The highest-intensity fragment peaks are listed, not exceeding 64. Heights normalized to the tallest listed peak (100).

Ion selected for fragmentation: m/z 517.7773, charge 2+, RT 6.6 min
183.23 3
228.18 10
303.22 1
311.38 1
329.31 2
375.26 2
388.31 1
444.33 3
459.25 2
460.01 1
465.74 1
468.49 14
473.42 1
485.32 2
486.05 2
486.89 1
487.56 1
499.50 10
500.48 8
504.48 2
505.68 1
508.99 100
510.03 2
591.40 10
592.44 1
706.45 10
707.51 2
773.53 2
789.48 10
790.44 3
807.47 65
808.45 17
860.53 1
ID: VKTDSELSR (prob. 0.99)
Molecular formula: C42H75N13O17 | Bonds covered: 7 of 8 | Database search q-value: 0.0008 | Observed mass: 1033.540 Da
Identified fragments:
183.23 3 ?
228.18 10 b2+
303.22 1 ?
311.38 1 ?
329.31 2 ?
375.26 2 y3+
388.31 1 ?
444.33 3 b4+
459.25 2 ?
460.01 1 ?
465.74 1 ?
468.49 14 y8++
473.42 1 ?
485.32 2 ?
486.05 2 ?
486.89 1 ?
487.56 1 ?
499.50 10 ?
500.48 8 ?
504.48 2 ?
505.68 1 ?
508.99 100 precursor-H2O++
510.03 2 ?
591.40 10 y5+
592.44 1 y5+ iso1
706.45 10 y6+
707.51 2 y6+ iso1
773.53 2 b7+
789.48 10 y7-H2O+
790.44 3 ?
807.47 65 y7+
808.45 17 y7+ iso1
860.53 1 b8+

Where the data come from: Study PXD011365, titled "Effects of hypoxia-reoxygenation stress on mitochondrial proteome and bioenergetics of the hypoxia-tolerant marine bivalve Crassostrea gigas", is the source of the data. The sample originates from Magallana gigas. The proteins underwent trypsin digestion. The spectra were recorded with CID fragmentation. Fragment tolerance: 0.5 m/z.